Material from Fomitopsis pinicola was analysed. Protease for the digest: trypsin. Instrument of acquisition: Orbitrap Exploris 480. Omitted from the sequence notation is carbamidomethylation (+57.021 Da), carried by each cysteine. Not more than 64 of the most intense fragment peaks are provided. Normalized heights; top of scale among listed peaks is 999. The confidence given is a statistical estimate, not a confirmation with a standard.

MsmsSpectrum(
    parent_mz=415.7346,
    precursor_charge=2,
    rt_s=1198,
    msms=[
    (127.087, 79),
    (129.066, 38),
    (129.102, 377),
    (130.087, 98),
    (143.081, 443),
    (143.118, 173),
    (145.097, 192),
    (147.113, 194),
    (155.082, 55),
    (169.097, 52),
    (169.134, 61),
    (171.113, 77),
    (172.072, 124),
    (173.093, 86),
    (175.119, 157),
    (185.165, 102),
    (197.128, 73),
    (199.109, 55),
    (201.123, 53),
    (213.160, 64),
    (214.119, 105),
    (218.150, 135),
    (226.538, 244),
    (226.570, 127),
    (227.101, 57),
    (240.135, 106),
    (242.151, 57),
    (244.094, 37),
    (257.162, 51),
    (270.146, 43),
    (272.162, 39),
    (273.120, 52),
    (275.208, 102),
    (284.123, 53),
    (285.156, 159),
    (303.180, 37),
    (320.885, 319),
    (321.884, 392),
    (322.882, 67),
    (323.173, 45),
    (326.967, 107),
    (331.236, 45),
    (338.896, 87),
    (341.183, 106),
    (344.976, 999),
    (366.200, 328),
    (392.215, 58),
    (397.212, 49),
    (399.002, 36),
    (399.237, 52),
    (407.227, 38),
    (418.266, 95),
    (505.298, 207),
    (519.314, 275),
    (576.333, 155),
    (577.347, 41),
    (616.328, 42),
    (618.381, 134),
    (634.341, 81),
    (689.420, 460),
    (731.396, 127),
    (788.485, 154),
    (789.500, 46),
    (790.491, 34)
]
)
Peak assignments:
* 147.113 = y1
* 392.215 = y4
* 505.298 = y5
* 634.341 = y6
* 731.396 = y7
* 366.200 = y7²⁺
* 197.128 = b2
* 129.102 = y1-H2O
* 130.087 = y1-NH3
* 616.328 = y6-H2O
* 169.134 = a2
Interpretation: VPELGTSK, 98%
PTMs: none | Error: +0.1 ppm | Intensity explained: 19% | Neutral mass: 829.455 Da | Order not fixed by the main ion series: G5-S7
Probable second peptide in the scan: AAAVTSLAK (2+, m/z 416.25): b2 143.081, b3 214.119, y2 218.150, y3 331.236, y4 418.266, y5 519.314, y6 618.381, y7 689.420